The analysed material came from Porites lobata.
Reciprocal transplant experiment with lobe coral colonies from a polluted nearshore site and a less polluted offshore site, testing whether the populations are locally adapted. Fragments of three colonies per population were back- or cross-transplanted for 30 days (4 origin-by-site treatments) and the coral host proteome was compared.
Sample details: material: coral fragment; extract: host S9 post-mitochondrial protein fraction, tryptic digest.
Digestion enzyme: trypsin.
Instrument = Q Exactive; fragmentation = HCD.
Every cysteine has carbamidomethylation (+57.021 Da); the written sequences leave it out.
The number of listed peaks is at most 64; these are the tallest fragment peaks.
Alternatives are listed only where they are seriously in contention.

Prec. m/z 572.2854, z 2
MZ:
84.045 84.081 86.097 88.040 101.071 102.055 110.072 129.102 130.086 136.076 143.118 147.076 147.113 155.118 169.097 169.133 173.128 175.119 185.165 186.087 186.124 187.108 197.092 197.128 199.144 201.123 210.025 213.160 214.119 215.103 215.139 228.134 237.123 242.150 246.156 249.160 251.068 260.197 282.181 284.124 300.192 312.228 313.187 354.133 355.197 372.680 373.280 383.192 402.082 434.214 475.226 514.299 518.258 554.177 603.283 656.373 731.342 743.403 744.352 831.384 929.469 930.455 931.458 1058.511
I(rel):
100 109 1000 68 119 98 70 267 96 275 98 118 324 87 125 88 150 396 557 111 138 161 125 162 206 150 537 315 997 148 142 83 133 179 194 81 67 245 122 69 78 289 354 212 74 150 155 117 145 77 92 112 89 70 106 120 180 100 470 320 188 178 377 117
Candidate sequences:
  VNVSPEVEDR | high, 99%
Modifications: none; Theoretical neutral mass: 1142.5568 Da; Error: -0.5 ppm; Cleavages seen: 5 of 9; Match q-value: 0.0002; Organism: Porites lobata; Residues whose order the peaks leave open: V1-N2, P5-E6, V7-D9
Identified fragments:
imm. E-H2O: 84.05
imm. D: 88.04
imm. E: 102.06
y1: 175.12
a2: 186.12
b2-NH3: 197.09
b2: 214.12
b3: 313.19
y6 2+: 372.68
b4-NH3: 383.19
y4: 518.26
y6: 744.35
y7: 831.38
y8: 930.46